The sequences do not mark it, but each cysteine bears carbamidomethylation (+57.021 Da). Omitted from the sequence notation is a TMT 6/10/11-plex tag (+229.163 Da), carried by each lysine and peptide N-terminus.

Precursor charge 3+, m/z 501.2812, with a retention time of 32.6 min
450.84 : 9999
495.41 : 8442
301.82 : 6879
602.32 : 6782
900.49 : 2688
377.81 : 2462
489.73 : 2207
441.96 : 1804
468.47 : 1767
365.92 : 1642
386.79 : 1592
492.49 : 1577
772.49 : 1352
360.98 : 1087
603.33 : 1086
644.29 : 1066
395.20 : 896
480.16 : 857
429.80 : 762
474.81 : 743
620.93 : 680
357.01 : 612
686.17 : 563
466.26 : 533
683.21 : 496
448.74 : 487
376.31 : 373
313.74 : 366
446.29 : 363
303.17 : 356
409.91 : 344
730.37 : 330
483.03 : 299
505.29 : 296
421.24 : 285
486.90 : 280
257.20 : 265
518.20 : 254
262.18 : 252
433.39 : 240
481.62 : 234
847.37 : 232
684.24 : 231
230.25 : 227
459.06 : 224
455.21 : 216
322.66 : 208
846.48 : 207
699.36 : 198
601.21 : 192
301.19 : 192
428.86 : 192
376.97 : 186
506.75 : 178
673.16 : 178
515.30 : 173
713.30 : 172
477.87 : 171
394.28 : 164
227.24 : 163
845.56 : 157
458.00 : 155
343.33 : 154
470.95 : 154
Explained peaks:
mz,ion
376.31,y1 +K
505.29,y2 +E
602.32,y3 +P
301.82,y3++
730.37,y4 +Q
365.92,y4++
429.80,y5++ +Q
480.16,y6++ +T
446.29,b2 +SE
644.29,b4 +PT
322.66,b4++
772.49,b5 +Q
386.79,b5++
900.49,b6 +Q
450.84,b6++
377.81,b5-H2O++
441.96,b6-H2O++
495.41,p-H2O+++
603.33,y3 isotope
Candidates:
- SEPTQQPEK | 0.99
Modifications: only the fixed ones; Theoretical neutral mass: 1500.8190 Da; Mass error: +1.9 ppm; Measured neutral mass: 1500.822 Da; Order taken from the database: S1-E2

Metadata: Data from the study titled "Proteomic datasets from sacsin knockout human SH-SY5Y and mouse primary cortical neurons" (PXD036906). Sample organism: Mus musculus. Protease for the digest: trypsin. Fragmentation = CID. Fragments were measured at unit resolution, so match them within 0.5 m/z.